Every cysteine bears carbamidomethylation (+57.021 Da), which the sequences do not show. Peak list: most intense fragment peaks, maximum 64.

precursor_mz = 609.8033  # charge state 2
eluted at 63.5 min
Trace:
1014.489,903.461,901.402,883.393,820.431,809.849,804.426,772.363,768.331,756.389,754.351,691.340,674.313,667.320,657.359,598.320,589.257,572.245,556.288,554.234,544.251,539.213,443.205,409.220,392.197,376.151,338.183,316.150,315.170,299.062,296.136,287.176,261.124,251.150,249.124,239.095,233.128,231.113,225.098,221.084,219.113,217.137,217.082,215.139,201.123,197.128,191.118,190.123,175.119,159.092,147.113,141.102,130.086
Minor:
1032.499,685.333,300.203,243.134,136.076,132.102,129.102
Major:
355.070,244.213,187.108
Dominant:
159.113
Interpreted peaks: 132.102 y1 +L; 598.320 y5; 756.389 y7 +AS; 903.461 y8 +F; 1032.499 y9 +E; 187.108 b2 +SV; 316.150 b3 +E; 544.251 b10^2; 243.134 y2-H2O; 1014.489 y9-H2O; 159.113 a2; 296.136 int ASH; 338.183 int SHI; 409.220 int ASHI; 443.205 int FASH
Peptide call: SVEFASHISEL, probability 0.99
Modified residues: none | Molecular formula: C54H83N13O19 | Calculated monoisotopic mass: 1217.5928 Da | Matched intensity: 36% | Backbone bonds with an ion: 5 of 10

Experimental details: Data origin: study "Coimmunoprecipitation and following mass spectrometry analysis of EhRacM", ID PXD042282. Biological source: Entamoeba histolytica HM-1:IMSS. The sample: strain: HM-1:IMSS; material: trophozoites; genotype: empty vector (pEhEx-HA mock); treatment: DSP crosslinking; medium: BIS medium; extract: anti-HA co-immunoprecipitation eluate. Digestion: trypsin. Which instrument? Orbitrap Fusion Lumos.